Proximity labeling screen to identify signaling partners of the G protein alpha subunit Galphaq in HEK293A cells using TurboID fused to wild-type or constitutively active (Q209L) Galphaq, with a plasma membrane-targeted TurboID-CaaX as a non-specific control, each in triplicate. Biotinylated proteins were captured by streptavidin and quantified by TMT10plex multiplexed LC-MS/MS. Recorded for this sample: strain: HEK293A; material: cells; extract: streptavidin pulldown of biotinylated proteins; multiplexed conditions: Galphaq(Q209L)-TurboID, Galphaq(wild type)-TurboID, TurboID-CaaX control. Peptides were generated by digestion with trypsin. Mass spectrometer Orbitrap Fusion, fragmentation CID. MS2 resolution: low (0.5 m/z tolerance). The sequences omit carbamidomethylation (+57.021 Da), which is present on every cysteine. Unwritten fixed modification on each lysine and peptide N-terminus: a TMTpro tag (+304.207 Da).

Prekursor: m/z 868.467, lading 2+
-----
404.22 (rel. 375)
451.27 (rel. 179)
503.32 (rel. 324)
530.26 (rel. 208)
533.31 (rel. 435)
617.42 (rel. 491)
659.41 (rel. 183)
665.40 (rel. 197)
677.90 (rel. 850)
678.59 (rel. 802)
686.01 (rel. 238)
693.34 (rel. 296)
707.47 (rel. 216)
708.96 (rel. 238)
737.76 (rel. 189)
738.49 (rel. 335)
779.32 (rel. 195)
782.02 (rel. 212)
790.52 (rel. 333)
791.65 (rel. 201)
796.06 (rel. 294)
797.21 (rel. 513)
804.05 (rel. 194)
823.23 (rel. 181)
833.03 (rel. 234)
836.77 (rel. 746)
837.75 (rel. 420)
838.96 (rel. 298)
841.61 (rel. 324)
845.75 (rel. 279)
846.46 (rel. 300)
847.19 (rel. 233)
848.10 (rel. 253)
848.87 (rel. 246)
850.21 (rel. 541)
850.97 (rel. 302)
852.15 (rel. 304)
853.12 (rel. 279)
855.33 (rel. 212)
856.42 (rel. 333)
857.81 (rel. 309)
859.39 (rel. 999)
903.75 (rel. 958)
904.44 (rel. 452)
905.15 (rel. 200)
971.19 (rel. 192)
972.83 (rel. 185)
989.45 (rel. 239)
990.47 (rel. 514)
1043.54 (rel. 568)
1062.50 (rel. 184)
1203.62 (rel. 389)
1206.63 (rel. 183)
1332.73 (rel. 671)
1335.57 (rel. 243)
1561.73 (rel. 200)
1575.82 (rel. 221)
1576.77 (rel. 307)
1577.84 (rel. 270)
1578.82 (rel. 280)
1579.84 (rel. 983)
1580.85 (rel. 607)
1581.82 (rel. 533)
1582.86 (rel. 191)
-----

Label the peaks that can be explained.
530.26 = y(4), 659.41 = y(5) +E, 1043.54 = y(9), 1203.62 = y(10) +C, 1332.73 = y(11) +E, 404.22 = b(1) +V, 533.31 = b(2) +E, 693.34 = b(3) +C, 790.52 = b(4) +P, 990.47 = b(6) +SL, 1206.63 = b(8) +SE, 1335.57 = b(9) +E, 1561.73 = b(11) +IL, 665.40 = a(3), 791.65 = b(4) isotope

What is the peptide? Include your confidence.
1. VECPSLSEEILR, 99%